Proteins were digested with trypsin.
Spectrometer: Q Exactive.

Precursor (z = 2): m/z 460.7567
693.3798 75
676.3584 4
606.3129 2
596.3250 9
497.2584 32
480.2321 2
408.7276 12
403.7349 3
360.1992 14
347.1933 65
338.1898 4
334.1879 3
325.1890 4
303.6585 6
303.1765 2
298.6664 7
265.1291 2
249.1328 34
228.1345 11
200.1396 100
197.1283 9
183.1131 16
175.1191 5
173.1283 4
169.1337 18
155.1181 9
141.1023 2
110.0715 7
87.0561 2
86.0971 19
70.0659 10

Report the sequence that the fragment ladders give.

The precursor, m/z 460.7567 with charge state 2+, has neutral mass 919.499 Da.

y ladder, starting at 19.018 for water plus a proton, read from the C-terminus:
y1 175.1191: +156.1013 = R
y2 303.1765: +128.0574 = Q
y3 360.1992: +57.0227 = G
y4 497.2584: +137.0592 = H
y5 596.3250: +99.0666 = V
y6 693.3798: +97.0548 = P
Taking the last y ion from MH+ leaves 227.13 = a gap consistent with A + R, or L/I + N, or Q + V

Reading from the N-terminal end, the b series starts at a proton (1.007):
b2 228.1345: +227.1272 = a gap consistent with A + R, or L/I + N, or Q + V
b3 325.1890: +97.0545 = P

Sequence with mass gaps: (227.1272 Da)PVHGQR.

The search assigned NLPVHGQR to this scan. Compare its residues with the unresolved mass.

227.1272 = NL (calculated 227.127)
Whole peptide: calculated 919.499 Da, measured 919.499.

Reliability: almost certain
Matched peaks: 70.0659 [imm(P)], 86.0971 [imm(L/I)], 87.0561 [a1], 110.0715 [imm(H)], 169.1337 [internal-PV-CO], 175.1191 [y1], 197.1283 [internal-PV], 200.1396 [a2], 228.1345 [b2], 249.1328 [y4++], 298.6664 [y5++], 303.1765 [y2], 325.1890 [b3], 334.1879 [internal-PVH], 347.1933 [y6++], 360.1992 [y3], 403.7349 [y7++], 480.2321 [y4-NH3], 497.2584 [y4], 596.3250 [y5], 676.3584 [y6-NH3], 693.3798 [y6]